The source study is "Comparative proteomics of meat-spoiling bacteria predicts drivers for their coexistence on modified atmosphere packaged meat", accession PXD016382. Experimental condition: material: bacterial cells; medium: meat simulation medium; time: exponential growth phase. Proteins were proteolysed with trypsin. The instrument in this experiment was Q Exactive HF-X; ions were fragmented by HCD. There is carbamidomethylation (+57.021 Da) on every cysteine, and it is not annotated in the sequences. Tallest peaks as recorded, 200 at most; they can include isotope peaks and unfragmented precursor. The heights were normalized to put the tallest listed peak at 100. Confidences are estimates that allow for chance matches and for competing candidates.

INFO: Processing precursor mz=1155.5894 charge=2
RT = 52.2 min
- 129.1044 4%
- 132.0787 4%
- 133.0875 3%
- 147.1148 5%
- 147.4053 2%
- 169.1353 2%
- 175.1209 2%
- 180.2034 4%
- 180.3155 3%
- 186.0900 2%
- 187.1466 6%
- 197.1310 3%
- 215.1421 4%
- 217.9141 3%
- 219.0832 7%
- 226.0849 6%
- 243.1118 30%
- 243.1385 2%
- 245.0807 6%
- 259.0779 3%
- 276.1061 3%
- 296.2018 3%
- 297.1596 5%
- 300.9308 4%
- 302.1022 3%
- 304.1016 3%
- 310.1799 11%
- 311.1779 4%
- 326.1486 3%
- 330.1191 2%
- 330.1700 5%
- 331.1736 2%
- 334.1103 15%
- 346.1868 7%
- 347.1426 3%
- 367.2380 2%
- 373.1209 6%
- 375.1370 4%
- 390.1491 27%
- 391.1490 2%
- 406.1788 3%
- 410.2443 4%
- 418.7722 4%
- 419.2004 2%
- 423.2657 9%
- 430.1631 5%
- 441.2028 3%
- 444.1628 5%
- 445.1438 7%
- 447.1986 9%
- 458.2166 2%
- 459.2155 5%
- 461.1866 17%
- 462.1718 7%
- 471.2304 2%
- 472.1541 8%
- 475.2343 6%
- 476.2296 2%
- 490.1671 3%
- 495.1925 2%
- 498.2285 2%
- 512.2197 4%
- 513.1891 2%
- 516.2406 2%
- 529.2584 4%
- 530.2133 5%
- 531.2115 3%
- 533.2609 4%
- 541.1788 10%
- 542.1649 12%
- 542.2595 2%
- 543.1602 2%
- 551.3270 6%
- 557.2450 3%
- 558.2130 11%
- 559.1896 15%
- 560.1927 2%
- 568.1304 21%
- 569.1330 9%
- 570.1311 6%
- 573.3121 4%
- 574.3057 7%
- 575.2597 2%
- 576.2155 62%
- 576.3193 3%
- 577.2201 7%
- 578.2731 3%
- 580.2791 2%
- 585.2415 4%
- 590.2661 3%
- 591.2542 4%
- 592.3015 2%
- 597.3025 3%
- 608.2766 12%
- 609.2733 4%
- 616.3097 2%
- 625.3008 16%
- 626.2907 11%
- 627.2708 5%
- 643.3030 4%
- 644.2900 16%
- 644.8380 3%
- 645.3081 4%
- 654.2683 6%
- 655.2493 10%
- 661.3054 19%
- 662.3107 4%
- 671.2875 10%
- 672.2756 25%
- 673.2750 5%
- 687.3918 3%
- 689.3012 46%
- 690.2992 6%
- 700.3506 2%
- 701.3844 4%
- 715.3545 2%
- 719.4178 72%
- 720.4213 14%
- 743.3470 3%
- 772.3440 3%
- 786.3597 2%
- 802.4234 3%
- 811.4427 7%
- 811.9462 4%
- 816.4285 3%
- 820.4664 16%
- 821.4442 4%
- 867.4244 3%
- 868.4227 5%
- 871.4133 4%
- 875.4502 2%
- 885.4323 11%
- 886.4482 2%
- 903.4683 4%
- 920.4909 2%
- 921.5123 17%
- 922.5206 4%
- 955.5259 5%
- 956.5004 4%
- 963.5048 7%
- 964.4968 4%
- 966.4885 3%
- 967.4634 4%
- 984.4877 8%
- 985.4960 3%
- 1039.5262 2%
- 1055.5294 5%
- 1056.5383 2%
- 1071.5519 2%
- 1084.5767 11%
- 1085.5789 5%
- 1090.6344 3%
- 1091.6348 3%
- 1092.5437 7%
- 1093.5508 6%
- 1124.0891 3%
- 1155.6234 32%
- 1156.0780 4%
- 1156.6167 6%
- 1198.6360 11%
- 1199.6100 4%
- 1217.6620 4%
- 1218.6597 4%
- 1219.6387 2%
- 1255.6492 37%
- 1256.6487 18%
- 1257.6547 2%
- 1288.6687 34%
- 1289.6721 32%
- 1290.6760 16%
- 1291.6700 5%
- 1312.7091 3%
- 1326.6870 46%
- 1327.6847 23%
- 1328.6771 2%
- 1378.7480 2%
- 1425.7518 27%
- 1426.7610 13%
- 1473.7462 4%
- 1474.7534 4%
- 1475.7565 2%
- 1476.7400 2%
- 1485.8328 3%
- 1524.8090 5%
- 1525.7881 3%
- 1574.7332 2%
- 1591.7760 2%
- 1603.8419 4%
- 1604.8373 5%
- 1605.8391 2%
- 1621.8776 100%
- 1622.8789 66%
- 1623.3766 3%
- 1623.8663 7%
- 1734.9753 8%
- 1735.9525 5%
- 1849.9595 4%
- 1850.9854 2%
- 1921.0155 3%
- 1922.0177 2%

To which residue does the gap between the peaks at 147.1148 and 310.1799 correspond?
The observed gap, 163.0651, agrees with the residue mass of tyrosine (Y), 163.0633.

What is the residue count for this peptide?
21 residues long.

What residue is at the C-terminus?
That is lysine (K).

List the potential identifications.
NQM[+15.9949]ADLPVVAGNYTTPAQLYK
Certainty: confident, 99%
Could also be: -

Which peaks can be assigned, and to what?
129.1044: y1-H2O | 147.1148: y1 | 169.1353: internal PV-CO | 197.1310: internal PV | 219.0832: internal M[+15.9949]A | 226.0849: b2-NH3 | 243.1118: b2 | 276.1061: internal QM[+15.9949] | 296.2018: internal PVV | 297.1596: internal PAQ | 310.1799: y2 | 326.1486: b3-CH4SO | 334.1103: internal M[+15.9949]AD | 347.1426: internal QM[+15.9949]A | 367.2380: internal PVVA | 373.1209: b3-NH3 | 390.1491: b3 | 391.1490: b3 iso1 | 406.1788: internal AGNY | 410.2443: internal PAQL | 423.2657: y3 | 444.1628: b4-NH3 | 447.1986: internal M[+15.9949]ADL | 461.1866: b4 | 462.1718: internal QM[+15.9949]AD | 512.2197: b5-CH4SO | 551.3270: y4 | 559.1896: b5-NH3 | 560.1927: b5-NH3 iso1 | 573.3121: internal PAQLY | 576.2155: b5 | 577.2201: b5 iso1 | 625.3008: b6-CH4SO | 661.3054: a6 | 662.3107: a6 iso1 | 671.2875: b6-H2O | 672.2756: b6-NH3 | 673.2750: b6-NH3 iso1 | 689.3012: b6 | 690.2992: b6 iso1 | 719.4178: y6 | 720.4213: y6 iso1 | 786.3597: b7 | 811.4427: y15 2+ | 811.9462: y15 2+ iso1 | 820.4664: y7 | 885.4323: b8 | 920.4909: b9-CH4SO | 921.5123: y8 | 922.5206: y8 iso1 | 956.5004: a9 | 966.4885: b9-H2O | 967.4634: b9-NH3 | 984.4877: b9 | 985.4960: b9 iso1 | 1055.5294: b10 | 1056.5383: b10 iso1 | 1084.5767: y9 | 1085.5789: y9 iso1 | 1198.6360: y10 | 1255.6492: y11 | 1256.6487: y11 iso1 | 1257.6547: y11 iso2 | 1326.6870: y12 | 1327.6847: y12 iso1 | 1328.6771: y12 iso2 | 1425.7518: y13 | 1426.7610: y13 iso1 | 1574.7332: b15-NH3 | 1604.8373: y15-NH3 | 1605.8391: y15-NH3 iso1 | 1621.8776: y15 | 1622.8789: y15 iso1 | 1734.9753: y16 | 1921.0155: y18 | 1922.0177: y18 iso1